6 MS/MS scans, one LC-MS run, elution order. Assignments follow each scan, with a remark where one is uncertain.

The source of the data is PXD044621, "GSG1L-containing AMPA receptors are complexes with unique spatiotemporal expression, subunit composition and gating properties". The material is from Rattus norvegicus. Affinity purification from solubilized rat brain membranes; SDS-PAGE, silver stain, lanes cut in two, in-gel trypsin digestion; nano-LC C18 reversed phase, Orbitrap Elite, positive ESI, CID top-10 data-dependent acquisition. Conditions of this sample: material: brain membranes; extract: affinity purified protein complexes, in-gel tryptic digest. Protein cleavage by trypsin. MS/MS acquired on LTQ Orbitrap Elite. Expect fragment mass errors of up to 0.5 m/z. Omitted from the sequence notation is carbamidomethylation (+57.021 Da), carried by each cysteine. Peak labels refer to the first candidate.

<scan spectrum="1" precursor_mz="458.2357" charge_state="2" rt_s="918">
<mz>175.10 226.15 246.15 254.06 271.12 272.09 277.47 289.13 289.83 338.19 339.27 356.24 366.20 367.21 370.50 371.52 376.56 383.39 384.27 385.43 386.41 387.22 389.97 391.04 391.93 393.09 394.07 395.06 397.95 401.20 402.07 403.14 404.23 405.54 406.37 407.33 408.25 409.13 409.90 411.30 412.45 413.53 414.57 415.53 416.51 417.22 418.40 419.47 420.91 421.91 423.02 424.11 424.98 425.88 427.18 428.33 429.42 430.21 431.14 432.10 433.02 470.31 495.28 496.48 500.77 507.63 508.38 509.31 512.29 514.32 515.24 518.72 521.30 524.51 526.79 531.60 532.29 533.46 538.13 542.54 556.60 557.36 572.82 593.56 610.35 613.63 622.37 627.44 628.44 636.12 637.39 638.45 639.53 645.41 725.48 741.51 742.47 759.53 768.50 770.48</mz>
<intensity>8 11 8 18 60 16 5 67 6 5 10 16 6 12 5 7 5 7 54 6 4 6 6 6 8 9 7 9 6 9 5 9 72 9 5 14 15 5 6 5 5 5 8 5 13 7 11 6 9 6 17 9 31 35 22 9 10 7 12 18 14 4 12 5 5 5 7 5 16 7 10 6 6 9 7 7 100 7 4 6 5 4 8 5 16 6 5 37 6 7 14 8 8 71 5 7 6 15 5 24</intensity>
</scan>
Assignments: 175.10 (y1 +R); 289.13 (y2 +N); 404.23 (y3 +D); 532.29 (y4 +Q); 645.41 (y5 +I); 759.53 (y6 +N); 271.12 (b2 +K(fo)N); 384.27 (b3 +I); 512.29 (b4 +Q); 627.44 (b5 +D); 387.22 (y3-NH3); 514.32 (y4-H2O); 515.24 (y4-NH3); 254.06 (b2-NH3); 366.20 (b3-H2O); 367.21 (b3-NH3); 495.28 (b4-NH3); 610.35 (b5-NH3); 356.24 (a3); 385.43 (b3 iso1); 496.48 (b4-NH3 iso1); 533.46 (y4 iso1)
Candidate sequences:
  K(fo)NIQDNR - 75%
  (fo)-KNIQDNR - 15%

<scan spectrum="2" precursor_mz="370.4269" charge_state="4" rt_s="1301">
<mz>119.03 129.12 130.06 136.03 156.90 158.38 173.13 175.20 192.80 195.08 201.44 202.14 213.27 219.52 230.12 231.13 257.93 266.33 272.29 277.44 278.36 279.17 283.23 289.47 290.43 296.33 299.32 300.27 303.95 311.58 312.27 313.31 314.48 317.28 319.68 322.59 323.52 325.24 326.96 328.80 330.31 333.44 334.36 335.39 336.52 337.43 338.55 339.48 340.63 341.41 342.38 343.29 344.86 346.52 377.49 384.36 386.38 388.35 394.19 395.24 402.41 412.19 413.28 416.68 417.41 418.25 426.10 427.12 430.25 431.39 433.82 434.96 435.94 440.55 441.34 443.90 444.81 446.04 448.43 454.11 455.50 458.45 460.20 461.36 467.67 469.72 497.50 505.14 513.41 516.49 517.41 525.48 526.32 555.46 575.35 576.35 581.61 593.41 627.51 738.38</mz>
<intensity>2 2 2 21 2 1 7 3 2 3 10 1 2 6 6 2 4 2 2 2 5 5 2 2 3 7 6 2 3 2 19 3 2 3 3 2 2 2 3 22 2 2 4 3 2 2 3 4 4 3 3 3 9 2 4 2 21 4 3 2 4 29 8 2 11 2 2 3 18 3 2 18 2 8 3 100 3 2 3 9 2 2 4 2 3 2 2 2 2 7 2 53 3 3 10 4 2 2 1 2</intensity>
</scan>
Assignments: 175.20 (y1 +R); 312.27 (y2 +H); 427.12 (y3 +N(deam)); 555.46 (y4 +K); 328.80 (y5++ +T); 386.38 (y6++ +D); 443.90 (y7++ +D); 525.48 (y8++ +Y); 417.41 (y10+++ +SI); 230.12 (b2 +TQ); 317.28 (b3 +S); 430.25 (b4 +I); 593.41 (b5 +Y); 434.96 (y7-H2O++); 412.19 (b7++ or b4-H2O); 575.35 (b5-H2O or b10-H2O++); 136.03 (Imm-Y); 431.39 (b4 iso1)
Candidate sequences:
  TQSIYDDTKN(deam)HR - 95%
Cleavages seen: 10 of 11
Order taken from the database: T1-Q2

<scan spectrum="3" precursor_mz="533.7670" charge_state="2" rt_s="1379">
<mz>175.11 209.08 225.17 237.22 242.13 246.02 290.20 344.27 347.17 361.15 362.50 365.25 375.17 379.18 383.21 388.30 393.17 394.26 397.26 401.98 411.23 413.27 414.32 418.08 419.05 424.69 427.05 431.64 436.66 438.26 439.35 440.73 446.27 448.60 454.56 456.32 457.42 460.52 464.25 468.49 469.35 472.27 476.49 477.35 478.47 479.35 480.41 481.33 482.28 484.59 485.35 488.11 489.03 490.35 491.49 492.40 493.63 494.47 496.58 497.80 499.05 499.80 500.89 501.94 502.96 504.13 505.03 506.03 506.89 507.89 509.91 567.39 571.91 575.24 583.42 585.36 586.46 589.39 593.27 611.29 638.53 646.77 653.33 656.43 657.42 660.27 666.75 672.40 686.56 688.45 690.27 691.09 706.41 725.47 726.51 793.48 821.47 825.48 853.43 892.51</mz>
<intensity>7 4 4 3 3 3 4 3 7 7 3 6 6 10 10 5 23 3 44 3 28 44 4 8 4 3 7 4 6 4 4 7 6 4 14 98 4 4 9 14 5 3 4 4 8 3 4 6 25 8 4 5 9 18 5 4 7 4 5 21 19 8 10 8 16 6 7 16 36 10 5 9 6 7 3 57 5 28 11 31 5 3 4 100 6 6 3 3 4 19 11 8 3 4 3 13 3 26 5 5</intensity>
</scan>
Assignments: 175.11 (y1 +R); 456.32 (y4 +PLA); 585.36 (y5 +E); 656.43 (y6 +A); 793.48 (y7 +H); 397.26 (y7++); 411.23 (b4); 482.28 (b5 +A); 611.29 (b6 +E); 821.47 (b8 +PL); 892.51 (b9 +A); 439.35 (y4-NH3); 567.39 (y5-H2O); 393.17 (b4-H2O); 464.25 (b5-H2O); 593.27 (b6-H2O); 690.27 (b7-H2O); 383.21 (a4); 394.26 (b4-H2O iso1); 457.42 (y4 iso1); 586.46 (y5 iso1); 657.42 (y6 iso1)
Candidate sequences:
  (fo)-TGSHAEPLAR - 75%
  T(fo)GSHAEPLAR - 10%

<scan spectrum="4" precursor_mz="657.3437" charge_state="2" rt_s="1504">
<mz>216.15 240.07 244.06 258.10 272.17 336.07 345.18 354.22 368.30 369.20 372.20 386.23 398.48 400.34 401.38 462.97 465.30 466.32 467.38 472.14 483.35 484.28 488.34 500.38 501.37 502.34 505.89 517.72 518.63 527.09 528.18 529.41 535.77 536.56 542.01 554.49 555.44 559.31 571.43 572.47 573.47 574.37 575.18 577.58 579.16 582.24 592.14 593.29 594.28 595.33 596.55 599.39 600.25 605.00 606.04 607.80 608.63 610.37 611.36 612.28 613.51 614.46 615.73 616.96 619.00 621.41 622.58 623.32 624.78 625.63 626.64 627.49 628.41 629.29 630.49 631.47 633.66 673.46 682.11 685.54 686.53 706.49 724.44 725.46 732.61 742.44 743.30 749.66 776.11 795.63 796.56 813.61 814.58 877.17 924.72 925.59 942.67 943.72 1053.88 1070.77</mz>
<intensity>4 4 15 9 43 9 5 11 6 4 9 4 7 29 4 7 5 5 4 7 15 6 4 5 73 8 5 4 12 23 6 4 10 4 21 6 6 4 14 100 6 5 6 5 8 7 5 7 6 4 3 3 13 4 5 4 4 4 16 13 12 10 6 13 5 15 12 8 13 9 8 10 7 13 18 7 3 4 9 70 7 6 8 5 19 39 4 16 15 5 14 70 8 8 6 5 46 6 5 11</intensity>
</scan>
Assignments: 272.17 (y2 +PR); 400.34 (y3 +K); 501.37 (y4 +T); 572.47 (y5 +A); 685.54 (y6 +L); 813.61 (y7 +Q); 942.67 (y8 +E); 1070.77 (y9 +Q); 571.43 (y10++ +A); 244.06 (b3 +(fo)-SGA); 372.20 (b4 +Q); 629.29 (b6 +EQ); 742.44 (b7 +L); 554.49 (y5-H2O); 796.56 (y7-NH3); 924.72 (y8-H2O); 354.22 (b4-H2O); 611.36 (b6-H2O); 724.44 (b7-H2O); 216.15 (a3); 483.35 (y4-H2O or b5-H2O); 401.38 (y3 iso1); 502.34 (y4 iso1); 573.47 (y5 iso1); 686.53 (y6 iso1); 743.30 (b7 iso1); 814.58 (y7 iso1); 943.72 (y8 iso1)
Candidate sequences:
  (fo)-SGAQEQLATKPR - 85%
  S(fo)GAQEQLATKPR - 5%
Cleavages seen: 9 of 11
From protein: Gap junction gamma-2 protein (Gjc2, Q80XF7)
Order taken from the database: S1-G2, P11-R12

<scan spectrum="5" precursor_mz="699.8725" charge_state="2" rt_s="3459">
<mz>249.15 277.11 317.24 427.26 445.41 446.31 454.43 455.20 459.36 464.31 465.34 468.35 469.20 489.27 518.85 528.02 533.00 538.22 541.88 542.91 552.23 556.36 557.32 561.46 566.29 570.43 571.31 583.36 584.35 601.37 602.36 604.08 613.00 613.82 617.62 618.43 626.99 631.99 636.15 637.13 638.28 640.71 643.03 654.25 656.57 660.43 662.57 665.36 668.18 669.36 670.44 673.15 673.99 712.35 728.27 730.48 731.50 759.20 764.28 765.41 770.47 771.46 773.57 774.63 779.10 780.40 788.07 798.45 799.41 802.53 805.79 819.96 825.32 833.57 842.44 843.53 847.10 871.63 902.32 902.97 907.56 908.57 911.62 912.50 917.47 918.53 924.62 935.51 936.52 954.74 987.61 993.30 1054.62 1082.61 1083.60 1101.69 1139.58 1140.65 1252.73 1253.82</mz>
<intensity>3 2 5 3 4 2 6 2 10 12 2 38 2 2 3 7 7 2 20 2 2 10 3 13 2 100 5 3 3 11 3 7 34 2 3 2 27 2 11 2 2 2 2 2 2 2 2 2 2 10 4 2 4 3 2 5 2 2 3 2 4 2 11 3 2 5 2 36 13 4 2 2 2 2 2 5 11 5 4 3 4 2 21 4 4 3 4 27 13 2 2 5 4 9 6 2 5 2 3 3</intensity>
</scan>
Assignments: 317.24 (y3 +GIK); 464.31 (y4 +F); 601.37 (y5 +H); 730.48 (y6 +E); 843.53 (y7 +I); 1101.69 (y9 +EE); 427.26 (b3 +(fo)-IRE); 556.36 (b4 +E); 669.36 (b5 +I); 798.45 (b6 +E); 935.51 (b7 +H); 468.35 (b7++); 1082.61 (b8 +F); 541.88 (b8++); 1139.58 (b9 +G); 570.43 (b9++); 1252.73 (b10 +I); 626.99 (b10++); 583.36 (y5-H2O); 712.35 (y6-H2O); 538.22 (b4-H2O); 780.40 (b6-H2O); 917.47 (b7-H2O); 459.36 (b7-H2O++); 561.46 (b9-H2O++); 770.47 (a6); 907.56 (a7); 1054.62 (a8); 465.34 (y4 iso1); 557.32 (b4 iso1); 602.36 (y5 iso1); 670.44 (b5 iso1); 731.50 (y6 iso1); 799.41 (b6 iso1); 936.52 (b7 iso1); 1140.65 (b9 iso1); 1253.82 (b10 iso1)
Candidate sequences:
  (fo)-IREEIEHFGIK - 85%
Cleavages seen: 9 of 10
Order taken from the database: I1-R2

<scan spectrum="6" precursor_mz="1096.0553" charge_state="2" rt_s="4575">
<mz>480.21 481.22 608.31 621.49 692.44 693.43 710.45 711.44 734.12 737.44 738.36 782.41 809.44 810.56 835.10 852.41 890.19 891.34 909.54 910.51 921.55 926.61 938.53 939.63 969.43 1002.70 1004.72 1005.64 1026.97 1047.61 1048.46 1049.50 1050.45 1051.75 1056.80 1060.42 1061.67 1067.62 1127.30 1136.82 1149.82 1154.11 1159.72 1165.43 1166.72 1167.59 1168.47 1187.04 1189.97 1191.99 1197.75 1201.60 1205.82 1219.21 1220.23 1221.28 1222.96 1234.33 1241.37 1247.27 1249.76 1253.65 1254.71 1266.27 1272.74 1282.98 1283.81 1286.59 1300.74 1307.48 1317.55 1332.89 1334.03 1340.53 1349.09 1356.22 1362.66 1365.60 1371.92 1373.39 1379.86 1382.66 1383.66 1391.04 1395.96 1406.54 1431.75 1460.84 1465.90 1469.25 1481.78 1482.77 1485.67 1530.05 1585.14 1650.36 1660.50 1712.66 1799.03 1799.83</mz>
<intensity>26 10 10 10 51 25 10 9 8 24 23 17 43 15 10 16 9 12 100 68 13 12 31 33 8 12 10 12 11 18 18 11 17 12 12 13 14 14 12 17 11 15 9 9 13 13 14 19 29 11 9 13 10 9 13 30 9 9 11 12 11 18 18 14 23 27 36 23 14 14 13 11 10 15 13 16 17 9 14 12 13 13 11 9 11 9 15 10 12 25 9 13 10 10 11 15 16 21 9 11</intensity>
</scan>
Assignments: 480.21 (y4); 608.31 (y5 +Q); 737.44 (y6 +E); 852.41 (y7 +D); 909.54 (y8 +G); 1166.72 (y10 +AW); 1253.65 (y11 +S); 1382.66 (y12 +E); 1481.78 (y13 +V); 710.45 (b7); 809.44 (b8 +V); 938.53 (b9 +E); 1799.03 (b17); 621.49 (b6-H2O); 810.56 (b8 iso1); 910.51 (y8 iso1); 1383.66 (y12 iso1); 1799.83 (b17 iso1)
Candidate sequences:
  (fo)-ILLLGTAVESAWGDEQSAFR - 85%
Cleavages seen: 10 of 19
From protein: Gap junction alpha-1 protein (Gja1, P08050)
Order taken from the database: I1-A7, A11-W12, A18-R20